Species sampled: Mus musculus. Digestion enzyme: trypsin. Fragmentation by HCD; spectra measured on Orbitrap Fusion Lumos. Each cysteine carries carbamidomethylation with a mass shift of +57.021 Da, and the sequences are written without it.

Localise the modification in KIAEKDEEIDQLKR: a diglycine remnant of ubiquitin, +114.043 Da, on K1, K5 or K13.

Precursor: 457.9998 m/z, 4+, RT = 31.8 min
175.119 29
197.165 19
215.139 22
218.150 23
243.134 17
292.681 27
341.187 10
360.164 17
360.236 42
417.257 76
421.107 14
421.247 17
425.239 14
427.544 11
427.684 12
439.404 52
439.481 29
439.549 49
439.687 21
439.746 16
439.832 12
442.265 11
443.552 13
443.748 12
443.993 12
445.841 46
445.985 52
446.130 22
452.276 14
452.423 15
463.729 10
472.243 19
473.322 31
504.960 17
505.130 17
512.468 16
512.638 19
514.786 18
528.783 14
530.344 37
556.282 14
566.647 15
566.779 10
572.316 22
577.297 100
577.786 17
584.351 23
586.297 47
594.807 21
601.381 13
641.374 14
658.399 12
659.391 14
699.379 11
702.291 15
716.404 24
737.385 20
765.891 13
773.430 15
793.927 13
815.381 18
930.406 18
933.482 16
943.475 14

Ion(s) y(2)+ at 417.257, y(3)+ at 530.344 and b(10)++ at 586.297: match for K13, no match for K5. Supporting ion data: y(2)+ at 417.257, y(3)+ at 530.344 and b(10)++ at 586.297. Fit: K13, not K1. The modification sits at K13, so the peptide is KIAEKDEEIDQLK[GG]R.

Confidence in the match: almost certain, 99%
Identified fragments:
175.119,y(1)+
417.257,y(2)+
425.239,b(4)-NH3+
442.265,b(4)+
463.729,b(8)-NH3++
472.243,b(8)++
528.783,b(9)++
530.344,y(3)+
577.297,b(10)-H2O++
577.786,b(10)-NH3++
586.297,b(10)++
641.374,y(4)-NH3+
658.399,y(4)+
773.430,y(5)+
943.475,b(8)+